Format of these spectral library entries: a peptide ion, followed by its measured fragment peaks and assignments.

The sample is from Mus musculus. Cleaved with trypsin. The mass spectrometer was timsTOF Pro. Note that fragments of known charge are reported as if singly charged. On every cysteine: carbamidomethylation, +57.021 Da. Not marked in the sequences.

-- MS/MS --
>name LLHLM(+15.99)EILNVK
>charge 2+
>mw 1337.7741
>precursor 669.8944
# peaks
227.176 <1> <b(2)>
251.149 <3> <int LH>
346.220 <3> <b(3)-H2O>
360.224 <5> <y(3)>
364.232 <29> <b(3)>
390.168 <1> <int LM(+15.99)E>
423.281 <1>
432.236 <1>
449.318 <2>
472.757 <1>
473.308 <7> <y(4)>
477.316 <5> <b(4)>
499.233 <1>
511.295 <2>
515.303 <1>
527.230 <3> <int HLM(+15.99)E>
553.298 <1>
576.315 <3>
586.389 <6> <y(5)>
595.381 <1>
617.296 <2>
624.352 <7> <b(5)>
640.312 <8>
652.368 <4>
672.389 <2>
684.421 <1>
689.395 <3> <b(6)-CH4SO>
715.434 <5> <y(6)>
725.399 <2> <a(6)>
730.375 <1>
732.943 <1>
735.382 <2> <b(6)-H2O>
753.395 <16> <b(6)>
771.444 <2>
798.472 <15> <y(7)-CH4SO>
802.484 <3> <b(7)-CH4SO>
803.435 <1>
811.437 <1>
824.447 <1>
838.482 <5> <a(7)>
862.468 <11> <y(7)>
866.475 <19> <b(7)>
867.443 <4>
911.557 <10> <y(8)-CH4SO>
965.519 <2>
966.504 <2>
975.552 <15> <y(8)>
980.568 <5>
1029.604 <2> <b(9)-CH4SO>
1048.595 <3>
1048.614 <17> <y(9)-CH4SO>
1079.619 <1>
1093.608 <5> <b(9)>
1095.584 <4> <y(9)-NH3>
1112.610 <65> <y(9)>
1130.584 <1>
1161.700 <3> <y(10)-CH4SO>
1222.708 <2>
1225.695 <12> <y(10)>
1236.682 <2>
1256.769 <1>
1274.781 <24>
1320.765 <8>
1338.776 <100> <p>
Certainty: near certain